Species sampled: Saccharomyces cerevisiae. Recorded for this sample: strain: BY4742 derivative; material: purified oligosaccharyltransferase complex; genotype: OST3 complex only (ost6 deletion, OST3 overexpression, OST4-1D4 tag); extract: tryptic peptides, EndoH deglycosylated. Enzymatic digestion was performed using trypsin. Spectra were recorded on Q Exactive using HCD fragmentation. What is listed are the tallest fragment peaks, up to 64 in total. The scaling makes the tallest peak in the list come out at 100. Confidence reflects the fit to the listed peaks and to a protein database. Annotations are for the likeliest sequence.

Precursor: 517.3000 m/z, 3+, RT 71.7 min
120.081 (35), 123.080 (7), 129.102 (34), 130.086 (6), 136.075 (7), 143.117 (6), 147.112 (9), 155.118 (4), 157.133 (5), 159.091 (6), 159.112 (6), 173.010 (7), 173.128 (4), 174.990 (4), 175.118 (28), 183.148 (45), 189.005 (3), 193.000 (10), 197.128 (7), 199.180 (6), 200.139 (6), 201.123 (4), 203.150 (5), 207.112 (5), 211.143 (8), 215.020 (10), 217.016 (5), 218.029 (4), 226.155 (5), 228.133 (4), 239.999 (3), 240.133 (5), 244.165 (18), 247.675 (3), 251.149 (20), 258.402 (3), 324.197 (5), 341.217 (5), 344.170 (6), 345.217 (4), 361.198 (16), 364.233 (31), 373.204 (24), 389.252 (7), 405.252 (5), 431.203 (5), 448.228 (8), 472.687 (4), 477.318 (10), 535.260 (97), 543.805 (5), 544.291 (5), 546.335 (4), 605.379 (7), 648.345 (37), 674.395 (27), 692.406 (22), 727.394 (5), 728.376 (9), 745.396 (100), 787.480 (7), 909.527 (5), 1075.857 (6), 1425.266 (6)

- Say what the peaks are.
  y1 +R at 175.118 | y2 +W at 361.198 | y3 +S at 448.228 | y4 +S at 535.260 | y5 +I at 648.345 | y6 +P at 745.396 | y6 2+ at 373.204 | b3 +ILH at 364.233 | b4 +L at 477.318 | b5 +Q at 605.379 | b6 +S at 692.406 | y2-NH3 at 344.170 | y3-NH3 at 431.203 | y6-NH3 at 728.376 | b6-H2O at 674.395 | b7-H2O at 787.480 | a2 at 199.180 | internal SL-CO at 173.128 | internal LP-CO at 183.148 | internal SL at 201.123 | internal LP at 211.143 | internal LH at 251.149 | imm. W at 159.091

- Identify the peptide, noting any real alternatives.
  ILHLQSLPISSWR
P(correct): 99%
Next best: none found

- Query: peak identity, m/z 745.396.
  The peak at m/z 745.396 is assigned to y6, which represents the last 6 residues (PISSWR), charge 1+.

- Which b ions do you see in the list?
  b3, b4, b5 and b6.